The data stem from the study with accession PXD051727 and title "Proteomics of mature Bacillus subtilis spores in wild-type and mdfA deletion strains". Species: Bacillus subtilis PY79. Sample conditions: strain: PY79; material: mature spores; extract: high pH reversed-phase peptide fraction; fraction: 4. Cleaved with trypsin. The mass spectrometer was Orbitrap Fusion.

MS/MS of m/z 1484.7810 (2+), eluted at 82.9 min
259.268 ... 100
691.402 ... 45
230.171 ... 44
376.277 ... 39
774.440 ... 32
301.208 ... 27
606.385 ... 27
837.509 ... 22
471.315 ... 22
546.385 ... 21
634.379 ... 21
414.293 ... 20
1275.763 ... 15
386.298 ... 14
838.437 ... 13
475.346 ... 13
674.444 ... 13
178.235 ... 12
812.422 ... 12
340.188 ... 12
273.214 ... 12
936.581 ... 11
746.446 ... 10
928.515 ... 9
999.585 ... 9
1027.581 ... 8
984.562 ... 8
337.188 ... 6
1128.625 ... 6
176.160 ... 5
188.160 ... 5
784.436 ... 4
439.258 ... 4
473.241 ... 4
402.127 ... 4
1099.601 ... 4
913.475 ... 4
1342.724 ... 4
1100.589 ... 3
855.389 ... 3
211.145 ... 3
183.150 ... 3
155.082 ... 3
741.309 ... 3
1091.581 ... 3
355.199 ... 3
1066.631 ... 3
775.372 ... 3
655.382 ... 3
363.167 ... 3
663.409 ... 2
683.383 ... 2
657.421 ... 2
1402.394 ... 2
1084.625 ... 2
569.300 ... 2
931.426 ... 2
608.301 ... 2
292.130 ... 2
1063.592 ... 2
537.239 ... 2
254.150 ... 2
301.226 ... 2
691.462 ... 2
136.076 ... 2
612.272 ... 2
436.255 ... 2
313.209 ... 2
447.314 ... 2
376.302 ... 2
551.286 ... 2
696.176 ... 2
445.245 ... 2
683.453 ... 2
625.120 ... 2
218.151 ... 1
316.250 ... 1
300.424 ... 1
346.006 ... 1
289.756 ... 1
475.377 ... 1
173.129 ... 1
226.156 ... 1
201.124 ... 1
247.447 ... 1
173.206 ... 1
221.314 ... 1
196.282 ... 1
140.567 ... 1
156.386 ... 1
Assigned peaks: y1 +K(tmt) = 376.277 | y2 +V = 475.346 | y3 +A = 546.385 | y4 +Q = 674.444 | y5 +Y = 837.509 | y6 +V = 936.581 | y9 +PLE = 1275.763 | b1 +(tmt)-A = 301.208 | b2 +I = 414.293 | b3 +G = 471.315 | b4 +Y = 634.379 | b5 +G = 691.402 | b6 +M(ox) = 838.437 | b9 +PGV = 1091.581 | y4-17 = 657.421 | b6-64 = 774.440 | b8-64 = 928.515 | b9-64 = 1027.581 | b10-64 = 1128.625 | b12-64 = 1342.724 | a1 = 273.214 | a2 = 386.298 | a4 = 606.385 | a5 = 663.409 | a9 = 1063.592 | internal PG = 155.082 | internal VT-28 = 173.129 | internal PL-28 = 183.150 | internal VT = 201.124 | internal PL = 211.145 | internal PGV = 254.150 | internal YQ = 292.130 | internal PLE = 340.188 | internal PGVT = 355.199 | internal YQA = 363.167 | internal N(deam)GND = 402.127 | internal PLEV = 439.258 | Imm-Y = 136.076 | whole tag = 230.171
Assignment: (tmt)-AIGYGM(ox)PGVTVN(deam)GNDPLEVYQAVK(tmt) as its M+1 isotope - 70%; alternatively (tmt)-AIGYGM(ox)PGVTVNGN(deam)DPLEVYQAVK(tmt) as its M+1 isotope - 15%
Source protein: 2-oxoisovalerate dehydrogenase subunit alpha (bfmBAA, P37940); Residues: 204-227; Species: Bacillus subtilis